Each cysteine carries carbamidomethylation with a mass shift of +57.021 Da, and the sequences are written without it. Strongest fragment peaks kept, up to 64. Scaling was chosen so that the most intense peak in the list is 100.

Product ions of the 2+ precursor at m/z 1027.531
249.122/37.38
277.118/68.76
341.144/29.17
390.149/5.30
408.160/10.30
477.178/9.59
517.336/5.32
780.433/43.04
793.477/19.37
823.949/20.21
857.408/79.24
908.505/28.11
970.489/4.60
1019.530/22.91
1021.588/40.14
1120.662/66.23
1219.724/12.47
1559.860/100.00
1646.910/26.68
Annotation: [(517.336, "y4"), (793.477, "y6 +YI"), (908.505, "y7 +D"), (1021.588, "y8 +I"), (1120.662, "y9 +V"), (1219.724, "y10 +V"), (1559.860, "y13 +PDQ"), (780.433, "y13++"), (1646.910, "y14 +S"), (823.949, "y14++"), (277.118, "b2 +EF"), (408.160, "b3 +M"), (390.149, "b3-H2O"), (477.178, "b4-H2O"), (249.122, "a2"), (341.144, "PDQ internal")]
Rank 1: EFMSPDQVVIDYIELKK
Probability: 99%
PTMs: none
Formula: C94H148N20O29S
Monoisotopic mass: 2053.0442 Da
Share of listed intensity explained: 83%
Backbone bonds with an ion: 9 of 16
Protein match: Periplasmic chaperone PpiD (PP_2304, Q88KI6)
Location: 220-236
Species: Pseudomonas putida
Neutral mass: 2053.047 Da

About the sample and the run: The analysed material came from Pseudomonas putida KT2440. Conditions of this sample: strain: PaW85 (KT2440 isogenic); material: whole cells; genotype: wild type; medium: M9 glucose + casamino acids; time: mid-log phase. Proteins were proteolysed with trypsin. Acquired on LTQ Orbitrap XL.